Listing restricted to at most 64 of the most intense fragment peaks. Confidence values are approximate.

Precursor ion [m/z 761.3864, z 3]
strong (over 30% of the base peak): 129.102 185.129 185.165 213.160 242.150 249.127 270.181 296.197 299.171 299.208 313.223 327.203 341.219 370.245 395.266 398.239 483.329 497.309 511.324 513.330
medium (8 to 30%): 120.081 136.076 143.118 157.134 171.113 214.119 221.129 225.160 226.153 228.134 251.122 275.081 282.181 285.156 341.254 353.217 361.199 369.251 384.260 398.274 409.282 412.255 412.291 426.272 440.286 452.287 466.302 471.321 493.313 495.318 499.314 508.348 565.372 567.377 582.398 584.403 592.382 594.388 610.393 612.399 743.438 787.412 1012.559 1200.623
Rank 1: IVTFNC[Carbamidomethyl]LAYGMPKPTVEWR
ID confidence: leaning
Precursor neutral mass: 2281.137 Da
Annotation:
m/z 120.081: F immonium
m/z 136.076: Y immonium
m/z 185.165: a2
m/z 213.160: b2
m/z 296.197: b3-H2O
m/z 361.199: y2
m/z 787.412: y6
m/z 1012.559: y8
m/z 1200.623: y10

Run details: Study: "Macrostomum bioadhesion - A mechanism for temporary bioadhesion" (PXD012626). The sample was taken from Macrostomum lignano. Experimental condition: strain: DV1. For digestion, trypsin was used. Acquisition: HCD on Q Exactive.